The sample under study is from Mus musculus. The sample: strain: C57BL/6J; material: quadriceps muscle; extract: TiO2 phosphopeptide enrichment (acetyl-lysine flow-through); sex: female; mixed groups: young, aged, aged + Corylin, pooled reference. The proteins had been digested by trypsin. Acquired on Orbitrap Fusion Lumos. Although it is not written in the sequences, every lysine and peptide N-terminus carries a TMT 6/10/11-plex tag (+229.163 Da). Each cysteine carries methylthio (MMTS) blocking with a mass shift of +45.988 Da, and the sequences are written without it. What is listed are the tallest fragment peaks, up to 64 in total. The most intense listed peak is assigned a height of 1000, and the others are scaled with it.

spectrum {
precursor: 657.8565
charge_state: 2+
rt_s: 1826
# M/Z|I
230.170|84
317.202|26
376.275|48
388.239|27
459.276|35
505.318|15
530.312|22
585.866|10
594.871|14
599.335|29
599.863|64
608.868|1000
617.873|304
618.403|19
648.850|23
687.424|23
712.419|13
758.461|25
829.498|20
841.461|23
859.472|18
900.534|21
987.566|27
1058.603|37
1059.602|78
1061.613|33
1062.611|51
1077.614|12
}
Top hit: SAAAS[+79.9663]LEK
Confidence: 99%
Mods: phosphorylation on S5
Monoisotopic mass: 1313.6998 Da
Precursor error: -1.0 ppm
Share of listed intensity explained: 69%
Bond coverage: 7 of 7
Source protein: Titin (Ttn, A2ASS6)
Species: Mus musculus
Order taken from the database: none
Assigned peaks: 376.275: y1; 505.318: y2; 618.403: y3; 317.202: b1; 388.239: b2; 459.276: b3; 530.312: b4; 687.424: y4-H3PO4; 758.461: y5-H3PO4; 829.498: y6-H3PO4; 900.534: y7-H3PO4; 599.335: b5-H3PO4; 712.419: b6-H3PO4; 841.461: b7-H3PO4; 608.868: precursor-H3PO4 2+; 648.850: precursor-H2O 2+; 230.170: intact tag